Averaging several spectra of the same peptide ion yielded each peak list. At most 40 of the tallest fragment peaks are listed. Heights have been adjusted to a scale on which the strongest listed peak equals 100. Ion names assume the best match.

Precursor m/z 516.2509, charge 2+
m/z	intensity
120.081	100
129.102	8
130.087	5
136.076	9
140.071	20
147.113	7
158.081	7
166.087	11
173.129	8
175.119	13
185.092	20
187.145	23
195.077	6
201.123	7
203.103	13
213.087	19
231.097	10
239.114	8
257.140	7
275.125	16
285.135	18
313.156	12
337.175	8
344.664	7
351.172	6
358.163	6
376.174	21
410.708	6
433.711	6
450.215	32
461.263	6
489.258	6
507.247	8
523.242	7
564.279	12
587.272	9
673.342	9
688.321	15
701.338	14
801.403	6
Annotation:
- 166.087: y1 +F
- 313.156: y2 +F
- 450.215: y3 +H
- 587.272: y4 +H
- 688.321: y5 +T
- 344.664: y5^2+
- 801.403: y6 +I
- 231.097: b2 +ET
- 433.711: b7^2+
- 213.087: b2-H2O
- 564.279: b5-H2O
- 701.338: b6-H2O
- 351.172: b6-H2O^2+
- 203.103: a2
- 507.247: prec-H2O^2+
- 239.114: internal TH
- 257.140: internal HF-CO
- 275.125: internal HH
- 285.135: internal HF
- 358.163: internal THH-H2O
- 376.174: internal THH
- 489.258: internal ITHH
- 523.242: internal THHF
- 120.081: immonium F
Peptide candidates: {"ETITHHFF": "secure, 99%"}
PTMs: none
Chemical formula: C49H66N12O13
Calculated monoisotopic mass: 1030.4872 Da
Source protein: Prophage lipoprotein Bor homolog (borD, P77330)
Location: 35-42
Organism: Escherichia coli
Order not fixed by the main ion series: E1-T2

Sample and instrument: Sample source (organism): Escherichia coli. Dissociation method: HCD.